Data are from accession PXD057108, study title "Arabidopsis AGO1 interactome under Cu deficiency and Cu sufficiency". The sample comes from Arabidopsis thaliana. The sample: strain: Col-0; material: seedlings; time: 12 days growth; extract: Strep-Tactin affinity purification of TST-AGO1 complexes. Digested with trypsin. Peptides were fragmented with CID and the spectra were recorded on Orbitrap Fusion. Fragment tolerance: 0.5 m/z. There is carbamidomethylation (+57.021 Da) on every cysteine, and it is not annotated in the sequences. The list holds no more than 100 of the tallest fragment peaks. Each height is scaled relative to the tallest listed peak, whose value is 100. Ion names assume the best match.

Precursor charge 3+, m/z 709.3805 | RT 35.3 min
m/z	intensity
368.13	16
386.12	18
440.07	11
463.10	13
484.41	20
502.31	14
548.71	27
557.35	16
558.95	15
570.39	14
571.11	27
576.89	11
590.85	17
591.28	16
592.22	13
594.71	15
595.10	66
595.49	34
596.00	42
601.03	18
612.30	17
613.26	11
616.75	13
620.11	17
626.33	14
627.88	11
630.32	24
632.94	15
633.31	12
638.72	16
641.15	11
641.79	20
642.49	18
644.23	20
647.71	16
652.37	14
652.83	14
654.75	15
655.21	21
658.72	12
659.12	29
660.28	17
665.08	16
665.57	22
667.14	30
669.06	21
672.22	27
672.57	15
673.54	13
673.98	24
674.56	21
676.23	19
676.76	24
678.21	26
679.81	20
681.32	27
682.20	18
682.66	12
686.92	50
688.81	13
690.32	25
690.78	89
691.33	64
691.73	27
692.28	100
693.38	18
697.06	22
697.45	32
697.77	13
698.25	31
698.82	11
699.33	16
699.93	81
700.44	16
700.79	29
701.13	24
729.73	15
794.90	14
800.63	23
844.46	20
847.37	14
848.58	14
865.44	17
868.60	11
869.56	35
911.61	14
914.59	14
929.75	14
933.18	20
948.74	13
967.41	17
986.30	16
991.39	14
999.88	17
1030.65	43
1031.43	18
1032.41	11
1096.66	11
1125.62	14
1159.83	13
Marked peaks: 502.31 (y4) | 630.32 (y5 +K) | 800.63 (y7 +AV) | 1030.65 (y9 +TE) | 686.92 (y12²⁺ +NVE) | 967.41 (b9) | 1096.66 (b10 +E) | 869.56 (b16²⁺)
Peptide candidates:
#1 RPADNSINVETEAVKLQNK, 99%
Modifications: none | Formula: C89H152N28O32 | Calculated mass: 2125.1127 Da | Precursor mass error: +3.3 ppm | Share of listed intensity explained: 10% | Cleavages seen: 7 of 18 | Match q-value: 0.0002